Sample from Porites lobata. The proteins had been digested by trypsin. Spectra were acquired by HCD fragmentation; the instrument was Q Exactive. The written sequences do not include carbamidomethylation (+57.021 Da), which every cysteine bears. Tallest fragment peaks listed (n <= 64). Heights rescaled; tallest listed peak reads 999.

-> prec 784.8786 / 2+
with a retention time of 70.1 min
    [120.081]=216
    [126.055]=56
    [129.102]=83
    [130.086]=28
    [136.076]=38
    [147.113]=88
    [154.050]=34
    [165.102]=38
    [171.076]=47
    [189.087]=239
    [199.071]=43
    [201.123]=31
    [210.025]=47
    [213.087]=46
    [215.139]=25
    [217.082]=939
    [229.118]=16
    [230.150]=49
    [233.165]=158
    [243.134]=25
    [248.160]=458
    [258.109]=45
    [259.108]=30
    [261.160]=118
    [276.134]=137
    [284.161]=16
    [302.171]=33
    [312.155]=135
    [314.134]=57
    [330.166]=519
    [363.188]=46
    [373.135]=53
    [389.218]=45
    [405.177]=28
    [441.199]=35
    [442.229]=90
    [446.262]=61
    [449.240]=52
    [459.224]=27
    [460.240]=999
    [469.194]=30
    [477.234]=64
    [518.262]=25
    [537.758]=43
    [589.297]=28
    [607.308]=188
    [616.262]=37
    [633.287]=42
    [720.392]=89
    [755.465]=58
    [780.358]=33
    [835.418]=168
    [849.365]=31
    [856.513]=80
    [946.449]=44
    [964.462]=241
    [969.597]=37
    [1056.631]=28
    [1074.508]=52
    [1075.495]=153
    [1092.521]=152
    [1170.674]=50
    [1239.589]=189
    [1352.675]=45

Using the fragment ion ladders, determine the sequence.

The precursor appears at m/z 784.8786 with charge 2+; its neutral mass is 1567.743 Da.

y series, C-terminal end first, starting from the mass of water plus a proton (19.018):
y1 147.113: +128.095 = K
y2 248.160: +101.047 = T
y3 363.188: +115.028 = D
y4 460.240: +97.052 = P
y5 607.308: +147.068 = F
y6 720.392: +113.084 = L/I
y7 835.418: +115.026 = D
y8 964.462: +129.044 = E
y9 1092.521: +128.059 = Q
y10 1239.589: +147.068 = F
y11 1352.675: +113.086 = L/I
Subtracting the last y ion from MH+: 216.07 = a gap that could be D + T, or E + S

b ions read from the N-terminal end; the starting point is a proton (1.007):
b2 217.082: +216.075 = a gap that could be D + T, or E + S
b3 330.166: +113.084 = L/I
b4 477.234: +147.068 = F
b ion 849.365: +372.131 = an open gap

Partial sequence: [216.075]LFQEDLFPDTK. L stands for leucine or isoleucine, which have the same mass.

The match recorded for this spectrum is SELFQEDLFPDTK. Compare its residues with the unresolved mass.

Gap 216.075 -> SE (216.075)
Calculated mass 1567.741 Da; observed 1567.743 Da.

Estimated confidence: almost certain
Assignments:
y4: 460.240
b2: 217.082
b3: 330.166
y2: 248.160
y8: 964.462
a2: 189.087
immonium F: 120.081
y10: 1239.589
y5: 607.308
y7: 835.418
internal LF-CO: 233.165
y9-NH3: 1075.495
y9: 1092.521
internal FQ: 276.134
b3-H2O: 312.155
internal LF: 261.160
y4-H2O: 442.229
y6: 720.392
y1: 147.113
y1-H2O: 129.102
b4: 477.234
internal PDT: 314.134
internal QED: 373.135
a4: 449.240
y9-H2O: 1074.508
y2-H2O: 230.150
y3: 363.188
internal PD: 213.087
internal LFQ: 389.218
y11: 1352.675
internal QE: 258.109
y8-H2O: 946.449
y9-H2O^2: 537.758
b2-H2O: 199.071
a3: 302.171
b7: 849.365
internal DL-CO: 201.123
y5-H2O: 589.297
internal FQE: 405.177
y1-NH3: 130.086
b4-H2O: 459.224
internal EL-CO: 215.139
internal EL: 243.134
internal ELFQ: 518.262
internal DL: 229.118